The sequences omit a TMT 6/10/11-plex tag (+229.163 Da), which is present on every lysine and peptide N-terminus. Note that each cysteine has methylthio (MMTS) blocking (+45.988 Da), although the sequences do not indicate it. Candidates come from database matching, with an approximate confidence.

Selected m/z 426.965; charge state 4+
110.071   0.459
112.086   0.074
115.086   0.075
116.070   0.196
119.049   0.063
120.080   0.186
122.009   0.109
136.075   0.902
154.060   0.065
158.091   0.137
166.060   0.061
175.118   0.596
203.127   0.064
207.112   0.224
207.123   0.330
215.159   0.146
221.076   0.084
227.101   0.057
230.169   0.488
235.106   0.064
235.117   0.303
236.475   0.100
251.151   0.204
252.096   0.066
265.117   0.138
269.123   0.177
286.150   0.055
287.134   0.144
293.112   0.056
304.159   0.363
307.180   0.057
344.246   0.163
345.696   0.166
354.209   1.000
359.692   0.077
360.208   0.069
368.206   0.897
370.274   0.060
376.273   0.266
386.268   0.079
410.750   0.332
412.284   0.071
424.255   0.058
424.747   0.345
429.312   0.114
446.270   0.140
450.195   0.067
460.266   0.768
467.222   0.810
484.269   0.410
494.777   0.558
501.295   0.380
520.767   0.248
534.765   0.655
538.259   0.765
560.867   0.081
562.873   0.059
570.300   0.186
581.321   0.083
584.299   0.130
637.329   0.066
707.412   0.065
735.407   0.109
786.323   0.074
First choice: RDPHLACVAYER (very strong, 99%)
Intensity explained: 67% | Cleavages seen: 10 of 11 | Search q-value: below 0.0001 | Residues whose order the peaks leave open: P3-H4
Annotated peaks:
110.071,immonium H
112.086,immonium R-NH3
136.075,immonium Y
158.091,y1-NH3
175.118,y1
207.112,internal AY-CO
207.123,internal PH-CO
230.169,tag ion
235.106,internal AY
235.117,internal PH
251.151,b2²⁺
265.117,internal YE-CO
286.150,y2-H2O
287.134,y2-NH3
293.112,internal YE
304.159,y2
307.180,b6³⁺
359.692,b4-NH3²⁺
368.206,b4²⁺
386.268,b1
424.747,b5²⁺
450.195,y3-NH3
460.266,b6²⁺
467.222,y3
484.269,b2-NH3
501.295,b2
534.765,b7²⁺
538.259,y4
581.321,b3-NH3
584.299,b8²⁺
637.329,y5
707.412,a4
735.407,b4
786.323,y6

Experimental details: Organisms in this study: Mus musculus and Rattus norvegicus. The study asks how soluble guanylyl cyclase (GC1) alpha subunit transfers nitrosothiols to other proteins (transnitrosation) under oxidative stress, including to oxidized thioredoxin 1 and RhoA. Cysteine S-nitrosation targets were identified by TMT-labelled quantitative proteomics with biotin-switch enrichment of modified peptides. The peptides come from proteins digested with trypsin. Mass spectrometer: Q Exactive HF.